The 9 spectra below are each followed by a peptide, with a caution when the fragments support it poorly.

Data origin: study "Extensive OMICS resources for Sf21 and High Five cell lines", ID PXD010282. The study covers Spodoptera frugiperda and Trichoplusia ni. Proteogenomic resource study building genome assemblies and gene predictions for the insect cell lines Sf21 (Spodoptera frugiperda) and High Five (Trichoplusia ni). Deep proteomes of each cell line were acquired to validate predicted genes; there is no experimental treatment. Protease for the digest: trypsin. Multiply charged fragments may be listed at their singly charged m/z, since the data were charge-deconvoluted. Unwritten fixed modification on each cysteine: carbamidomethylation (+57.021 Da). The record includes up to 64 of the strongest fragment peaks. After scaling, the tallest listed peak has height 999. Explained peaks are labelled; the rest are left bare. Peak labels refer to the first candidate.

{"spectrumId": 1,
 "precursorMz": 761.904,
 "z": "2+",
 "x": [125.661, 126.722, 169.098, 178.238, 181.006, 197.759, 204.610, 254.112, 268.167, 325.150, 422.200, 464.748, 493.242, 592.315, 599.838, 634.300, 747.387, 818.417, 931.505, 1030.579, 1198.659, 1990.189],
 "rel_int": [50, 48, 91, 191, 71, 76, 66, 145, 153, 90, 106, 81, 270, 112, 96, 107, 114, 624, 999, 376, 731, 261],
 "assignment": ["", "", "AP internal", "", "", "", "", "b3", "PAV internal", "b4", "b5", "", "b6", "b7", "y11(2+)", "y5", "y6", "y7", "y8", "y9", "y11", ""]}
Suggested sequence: (pyro)-EAAAPAVLALCDALR
Confidence: favoured, 75%

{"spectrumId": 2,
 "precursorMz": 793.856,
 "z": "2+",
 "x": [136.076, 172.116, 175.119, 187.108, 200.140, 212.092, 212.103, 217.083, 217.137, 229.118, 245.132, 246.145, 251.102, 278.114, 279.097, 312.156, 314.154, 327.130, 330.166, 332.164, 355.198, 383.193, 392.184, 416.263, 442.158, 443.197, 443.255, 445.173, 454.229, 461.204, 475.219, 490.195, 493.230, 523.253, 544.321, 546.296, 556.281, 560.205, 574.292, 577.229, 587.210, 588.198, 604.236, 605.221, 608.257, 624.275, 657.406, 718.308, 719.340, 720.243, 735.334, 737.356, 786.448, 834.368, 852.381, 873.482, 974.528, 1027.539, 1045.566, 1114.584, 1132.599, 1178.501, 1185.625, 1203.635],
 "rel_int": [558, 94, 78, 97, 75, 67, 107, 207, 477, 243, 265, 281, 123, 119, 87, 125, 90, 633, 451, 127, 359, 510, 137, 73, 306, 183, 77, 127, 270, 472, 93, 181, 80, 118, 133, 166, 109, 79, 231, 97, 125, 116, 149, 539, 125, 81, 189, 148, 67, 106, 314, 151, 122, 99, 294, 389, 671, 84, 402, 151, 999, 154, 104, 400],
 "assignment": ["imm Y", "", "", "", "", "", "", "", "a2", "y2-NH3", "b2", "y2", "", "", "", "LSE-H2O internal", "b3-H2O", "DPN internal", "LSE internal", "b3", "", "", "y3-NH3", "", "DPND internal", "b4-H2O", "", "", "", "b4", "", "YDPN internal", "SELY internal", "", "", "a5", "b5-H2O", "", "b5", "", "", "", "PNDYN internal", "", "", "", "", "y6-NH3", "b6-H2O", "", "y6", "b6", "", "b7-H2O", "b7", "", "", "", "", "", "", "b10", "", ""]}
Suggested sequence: MLSELYDPNDYNL
Confidence: secure, 99%
Calculated mass: 1585.6970 Da

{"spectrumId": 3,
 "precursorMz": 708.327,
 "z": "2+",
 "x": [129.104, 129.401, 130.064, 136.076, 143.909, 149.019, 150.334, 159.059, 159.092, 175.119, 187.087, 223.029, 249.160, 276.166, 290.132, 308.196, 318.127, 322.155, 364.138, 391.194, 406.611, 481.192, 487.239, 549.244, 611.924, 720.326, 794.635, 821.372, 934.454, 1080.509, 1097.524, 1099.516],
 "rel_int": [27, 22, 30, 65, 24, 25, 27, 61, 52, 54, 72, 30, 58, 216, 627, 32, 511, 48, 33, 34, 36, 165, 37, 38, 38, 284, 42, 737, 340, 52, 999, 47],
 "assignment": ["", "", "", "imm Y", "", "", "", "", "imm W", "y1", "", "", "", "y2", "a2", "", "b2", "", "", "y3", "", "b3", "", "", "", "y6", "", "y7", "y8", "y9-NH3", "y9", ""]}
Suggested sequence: MWYLTSQNDTR isolated at M+1
Confidence: secure, 99%
Calculated mass: 1413.6347 Da

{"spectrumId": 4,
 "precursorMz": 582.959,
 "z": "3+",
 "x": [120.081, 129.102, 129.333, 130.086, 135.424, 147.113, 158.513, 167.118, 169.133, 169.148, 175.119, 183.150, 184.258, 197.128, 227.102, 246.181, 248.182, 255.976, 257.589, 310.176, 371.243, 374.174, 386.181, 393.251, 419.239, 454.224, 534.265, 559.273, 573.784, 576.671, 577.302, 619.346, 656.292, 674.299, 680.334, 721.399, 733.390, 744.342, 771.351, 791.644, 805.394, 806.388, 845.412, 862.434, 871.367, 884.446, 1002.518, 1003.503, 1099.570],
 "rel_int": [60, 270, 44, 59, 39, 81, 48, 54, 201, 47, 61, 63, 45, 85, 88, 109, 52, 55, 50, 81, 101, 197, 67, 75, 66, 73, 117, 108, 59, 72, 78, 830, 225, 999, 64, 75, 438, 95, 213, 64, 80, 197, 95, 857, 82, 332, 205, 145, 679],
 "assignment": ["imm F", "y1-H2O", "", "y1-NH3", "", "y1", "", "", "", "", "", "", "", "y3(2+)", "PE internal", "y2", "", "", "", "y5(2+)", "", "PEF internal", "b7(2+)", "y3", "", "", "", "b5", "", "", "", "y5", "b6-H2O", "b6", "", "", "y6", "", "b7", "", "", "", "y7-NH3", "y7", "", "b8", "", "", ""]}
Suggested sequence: AKETEDPLENPEFVK isolated at M+1
Confidence: secure, 99%
Calculated mass: 1744.8519 Da

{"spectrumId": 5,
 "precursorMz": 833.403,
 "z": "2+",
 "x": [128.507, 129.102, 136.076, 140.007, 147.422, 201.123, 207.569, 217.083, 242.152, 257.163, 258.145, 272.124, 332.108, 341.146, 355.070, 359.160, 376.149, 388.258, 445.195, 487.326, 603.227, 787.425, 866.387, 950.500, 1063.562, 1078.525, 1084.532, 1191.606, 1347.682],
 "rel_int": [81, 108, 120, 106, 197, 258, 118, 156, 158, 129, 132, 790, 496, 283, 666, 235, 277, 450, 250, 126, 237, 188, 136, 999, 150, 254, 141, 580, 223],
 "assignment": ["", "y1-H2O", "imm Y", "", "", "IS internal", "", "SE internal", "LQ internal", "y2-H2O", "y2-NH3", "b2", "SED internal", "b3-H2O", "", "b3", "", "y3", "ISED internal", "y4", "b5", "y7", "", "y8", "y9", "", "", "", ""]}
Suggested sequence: (carb)-DISEDLYDGQVLQK
Confidence: probable, 85%
Calculated mass: 1664.7893 Da

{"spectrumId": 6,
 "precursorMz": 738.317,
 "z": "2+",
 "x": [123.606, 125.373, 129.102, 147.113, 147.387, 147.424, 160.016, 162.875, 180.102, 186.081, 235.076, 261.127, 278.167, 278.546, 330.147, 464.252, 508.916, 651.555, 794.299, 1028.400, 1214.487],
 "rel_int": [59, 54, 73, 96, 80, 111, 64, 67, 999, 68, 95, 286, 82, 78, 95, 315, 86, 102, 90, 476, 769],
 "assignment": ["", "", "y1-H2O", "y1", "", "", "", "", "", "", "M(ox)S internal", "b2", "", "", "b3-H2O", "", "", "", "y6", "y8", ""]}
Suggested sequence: LM(ox)SVSFCEDNEK isolated at M+1
Confidence: probable, 85%
Calculated mass: 1473.6116 Da

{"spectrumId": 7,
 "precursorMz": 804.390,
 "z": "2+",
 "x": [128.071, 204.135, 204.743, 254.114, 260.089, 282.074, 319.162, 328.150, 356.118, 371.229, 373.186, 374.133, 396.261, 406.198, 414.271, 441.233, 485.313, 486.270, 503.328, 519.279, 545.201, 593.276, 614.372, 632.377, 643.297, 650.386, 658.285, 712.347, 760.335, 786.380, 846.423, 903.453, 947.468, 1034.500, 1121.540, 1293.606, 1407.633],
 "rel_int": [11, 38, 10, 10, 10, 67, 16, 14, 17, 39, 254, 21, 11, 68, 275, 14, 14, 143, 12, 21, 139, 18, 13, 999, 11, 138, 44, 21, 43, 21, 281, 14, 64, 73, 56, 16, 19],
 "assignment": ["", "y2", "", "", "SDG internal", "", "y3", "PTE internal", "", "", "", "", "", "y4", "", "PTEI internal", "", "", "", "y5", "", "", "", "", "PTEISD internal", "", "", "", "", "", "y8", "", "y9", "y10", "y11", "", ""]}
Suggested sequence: LSNGNSSTPTEISDGK isolated at M+1
Confidence: uncertain, 50%
Next best: LSN(deam)GNSSTPTEISDGK - outside chance, 30%

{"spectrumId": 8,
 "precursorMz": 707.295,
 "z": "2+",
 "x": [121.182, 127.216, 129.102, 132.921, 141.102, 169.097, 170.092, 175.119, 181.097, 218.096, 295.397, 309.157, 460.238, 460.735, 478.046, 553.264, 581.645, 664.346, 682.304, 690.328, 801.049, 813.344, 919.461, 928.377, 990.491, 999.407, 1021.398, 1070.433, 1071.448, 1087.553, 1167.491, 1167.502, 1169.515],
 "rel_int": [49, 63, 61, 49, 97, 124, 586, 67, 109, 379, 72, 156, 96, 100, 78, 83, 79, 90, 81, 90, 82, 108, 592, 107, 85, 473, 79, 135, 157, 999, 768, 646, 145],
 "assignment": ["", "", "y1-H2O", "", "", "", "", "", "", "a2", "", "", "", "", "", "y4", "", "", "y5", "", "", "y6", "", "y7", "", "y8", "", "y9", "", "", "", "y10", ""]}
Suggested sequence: NMPAADMEQYDK isolated at M+1
Confidence: secure, 99%
Calculated mass: 1411.5748 Da

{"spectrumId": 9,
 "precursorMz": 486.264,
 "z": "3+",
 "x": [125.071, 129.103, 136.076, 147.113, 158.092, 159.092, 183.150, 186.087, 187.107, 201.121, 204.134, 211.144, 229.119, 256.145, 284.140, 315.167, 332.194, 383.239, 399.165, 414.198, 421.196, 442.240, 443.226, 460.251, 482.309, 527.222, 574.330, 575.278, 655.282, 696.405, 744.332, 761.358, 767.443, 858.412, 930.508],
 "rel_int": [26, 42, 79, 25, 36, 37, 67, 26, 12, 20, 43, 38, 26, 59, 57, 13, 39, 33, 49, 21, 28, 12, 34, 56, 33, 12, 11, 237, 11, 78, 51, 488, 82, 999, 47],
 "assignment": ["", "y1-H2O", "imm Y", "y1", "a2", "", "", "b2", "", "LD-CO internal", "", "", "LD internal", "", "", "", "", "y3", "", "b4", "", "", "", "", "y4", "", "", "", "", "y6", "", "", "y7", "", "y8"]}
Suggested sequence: NALDLYAN(deam)VVHVK
Confidence: probable, 95%
Calculated mass: 1455.7722 Da